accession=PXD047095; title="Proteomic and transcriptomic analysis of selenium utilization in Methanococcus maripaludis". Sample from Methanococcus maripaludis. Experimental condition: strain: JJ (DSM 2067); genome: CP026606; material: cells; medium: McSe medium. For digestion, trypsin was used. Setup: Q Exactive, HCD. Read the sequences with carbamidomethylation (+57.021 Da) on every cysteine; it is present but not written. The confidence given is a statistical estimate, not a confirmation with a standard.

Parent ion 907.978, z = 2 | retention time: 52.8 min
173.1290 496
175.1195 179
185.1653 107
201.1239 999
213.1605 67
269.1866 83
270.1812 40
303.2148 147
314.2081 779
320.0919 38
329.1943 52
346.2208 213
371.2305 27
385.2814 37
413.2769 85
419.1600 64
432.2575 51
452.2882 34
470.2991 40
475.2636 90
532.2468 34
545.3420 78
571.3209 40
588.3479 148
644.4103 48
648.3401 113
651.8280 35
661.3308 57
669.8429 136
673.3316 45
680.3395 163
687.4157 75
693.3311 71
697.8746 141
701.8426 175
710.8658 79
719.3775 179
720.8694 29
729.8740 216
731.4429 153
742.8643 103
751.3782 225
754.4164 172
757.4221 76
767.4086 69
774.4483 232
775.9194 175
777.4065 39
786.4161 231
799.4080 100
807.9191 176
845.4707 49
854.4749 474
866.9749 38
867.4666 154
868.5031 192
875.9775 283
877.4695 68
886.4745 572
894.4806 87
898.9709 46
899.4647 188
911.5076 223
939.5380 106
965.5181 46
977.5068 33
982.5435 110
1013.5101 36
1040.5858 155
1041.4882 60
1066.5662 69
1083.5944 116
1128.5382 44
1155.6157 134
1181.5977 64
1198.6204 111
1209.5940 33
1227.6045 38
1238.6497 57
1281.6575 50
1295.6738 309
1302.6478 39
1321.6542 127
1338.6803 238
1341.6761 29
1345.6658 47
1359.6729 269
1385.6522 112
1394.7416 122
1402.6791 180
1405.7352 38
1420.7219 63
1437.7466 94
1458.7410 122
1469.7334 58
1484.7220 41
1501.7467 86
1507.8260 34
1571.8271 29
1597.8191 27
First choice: TVIVGM[+15.9949]DTAHSVLEK[+43.0058]R [90%]
Modified residues: oxidation on M6 and carbamylation on K15
Bonds covered: 14 of 15
Observed mass: 1813.941 Da
Labelled peaks: 173.13 (a2); 175.12 (y1); 185.17 (VI-CO internal); 201.12 (b2); 213.16 (VI internal); 270.18 (IVG internal); 314.21 (b3); 320.09 (GM[+15.9949]D internal); 329.19 (y2-NH3); 346.22 (y2); 385.28 (a4); 413.28 (b4); 419.16 (VGM[+15.9949]D internal); 452.29 (b5-H2O); 470.30 (b5); 475.26 (y3); 571.32 (y4-NH3); 588.35 (y4); 669.84 (y12-CH4SO^2+); 673.33 (y11^2+); 687.42 (y5); 693.33 (y12-NH3^2+); 701.84 (y12^2+); 719.38 (y13-CH4SO^2+); 742.86 (y13-NH3^2+); 751.38 (y13^2+); 757.42 (y6-NH3); 774.45 (y6); 775.92 (y14-CH4SO^2+); 799.41 (y14-NH3^2+); 807.92 (y14^2+); 875.98 (p-CH4SO^2+); 894.48 (y7-NH3); 898.97 (p-H2O^2+); 899.46 (p-NH3^2+); 911.51 (y7); 965.52 (y8-NH3); 977.51 (b10-CH4SO); 982.54 (y8); 1066.57 (y9-NH3); 1083.59 (y9); 1128.54 (b11); 1181.60 (y10-NH3); 1198.62 (y10); 1209.59 (b12-H2O); 1227.60 (b12); 1281.66 (y11-CH4SO); 1338.68 (y12-CH4SO); 1345.67 (y11); 1385.65 (y12-NH3); 1402.68 (y12); 1405.74 (b14-CH4SO); 1437.75 (y13-CH4SO); 1469.73 (b14); 1484.72 (y13-NH3); 1501.75 (y13)